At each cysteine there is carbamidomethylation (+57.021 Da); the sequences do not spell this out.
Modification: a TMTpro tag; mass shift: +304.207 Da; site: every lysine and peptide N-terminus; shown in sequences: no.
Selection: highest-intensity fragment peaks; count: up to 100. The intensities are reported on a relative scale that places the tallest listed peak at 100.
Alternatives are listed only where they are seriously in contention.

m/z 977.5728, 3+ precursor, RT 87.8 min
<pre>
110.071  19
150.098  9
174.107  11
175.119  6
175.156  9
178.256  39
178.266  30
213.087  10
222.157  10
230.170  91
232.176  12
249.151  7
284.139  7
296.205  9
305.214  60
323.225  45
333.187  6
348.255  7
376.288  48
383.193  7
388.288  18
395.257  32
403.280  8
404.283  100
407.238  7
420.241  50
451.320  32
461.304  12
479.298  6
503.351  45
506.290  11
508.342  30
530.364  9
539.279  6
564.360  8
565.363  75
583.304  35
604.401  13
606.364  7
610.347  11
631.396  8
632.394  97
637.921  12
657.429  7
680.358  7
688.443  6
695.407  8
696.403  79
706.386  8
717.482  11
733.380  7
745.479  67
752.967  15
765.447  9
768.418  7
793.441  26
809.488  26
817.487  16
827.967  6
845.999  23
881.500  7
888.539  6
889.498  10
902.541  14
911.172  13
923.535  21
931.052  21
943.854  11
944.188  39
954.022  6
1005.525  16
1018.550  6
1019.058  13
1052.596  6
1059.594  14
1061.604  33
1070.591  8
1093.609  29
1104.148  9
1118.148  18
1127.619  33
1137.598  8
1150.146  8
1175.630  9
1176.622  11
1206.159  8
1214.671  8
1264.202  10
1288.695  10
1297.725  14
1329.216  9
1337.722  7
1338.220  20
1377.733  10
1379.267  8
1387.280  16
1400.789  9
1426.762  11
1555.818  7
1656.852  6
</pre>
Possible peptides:
* VVELPKTEEGLGFNIMGGK (firm, 99%)
Theoretical neutral mass: 2929.6769 Da
Precursor error: +6.7 ppm
Explained intensity: 53%
Neutral mass: 2929.697 Da
Fragment matches: y1+ (451.32) | y2+ (508.34) | y3+ (565.36) | y4+ (696.40) | y5+ (809.49) | y6+ (923.54) | y7+ (1070.59) | y8+ (1127.62) | y10+ (1297.73) | y11+ (1426.76) | y12+ (1555.82) | y13+ (1656.85) | y15++ (1093.61) | y16++ (1150.15) | y17++ (1214.67) | y18++ (1264.20) | b1+ (404.28) | b2+ (503.35) | b3+ (632.39) | b4+ (745.48) | b6++ (637.92) | b7++ (688.44) | b8++ (752.97) | b9++ (817.49) | b10++ (846.00) | b11++ (902.54) | b12++ (931.05) | b14++ (1061.60) | b15++ (1118.15) | y17-NH3++ (1206.16) | b14-H2O++ (1052.60) | a1+ (376.29) | a3+ (604.40) | a4+ (717.48) | internal-PK (530.36) | internal-PKTEE (889.50) | tag ion (305.21)

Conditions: Organism(s): Mus musculus. Sample details: material: heart. The proteins had been digested by trypsin. Note that the data were acquired on Orbitrap Fusion Lumos with HCD fragmentation.